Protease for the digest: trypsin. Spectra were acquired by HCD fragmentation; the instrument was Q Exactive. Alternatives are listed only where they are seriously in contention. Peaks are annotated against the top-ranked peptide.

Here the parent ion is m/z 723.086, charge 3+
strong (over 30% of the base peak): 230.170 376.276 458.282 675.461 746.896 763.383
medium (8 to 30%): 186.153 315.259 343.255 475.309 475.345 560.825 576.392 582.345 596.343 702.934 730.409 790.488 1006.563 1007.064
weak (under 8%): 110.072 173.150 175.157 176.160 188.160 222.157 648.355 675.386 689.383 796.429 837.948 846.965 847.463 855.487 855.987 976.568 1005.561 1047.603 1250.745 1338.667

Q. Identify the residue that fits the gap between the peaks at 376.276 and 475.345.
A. The interval measures 99.069 and matches valine (V), residue mass 99.068.

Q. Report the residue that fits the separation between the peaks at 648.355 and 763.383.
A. Delta = 115.028; match: aspartate (D) (residue mass 115.027).

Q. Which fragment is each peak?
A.
230.170 → cleaved tag
315.259 → a1
343.255 → b1
376.276 → y1
458.282 → b2
475.345 → y2
560.825 → b5^2
576.392 → y3
596.343 → b6^2
648.355 → b3
675.461 → y4
689.383 → b7^2
702.934 → y8^2
730.409 → internal DK[TMT6plex]AW
746.896 → b8^2
763.383 → b4
790.488 → y5
796.429 → b9^2
837.948 → b10-H2O^2
855.487 → y10^2
855.987 → y10^2 M+1
976.568 → y6
1047.603 → y7

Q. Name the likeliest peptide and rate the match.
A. [TMT6plex]-LDW[Trp->Kynurenin]DK[TMT6plex]AWDVTVK[TMT6plex]
Assignment confidence: 0.90
Other contenders: -

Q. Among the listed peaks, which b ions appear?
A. b1, b2, b3, b4, b5, b6, b7, b8 and b9.

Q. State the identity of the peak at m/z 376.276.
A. The signal at m/z 376.276 corresponds to y1, namely the last residue (K), charge 1+.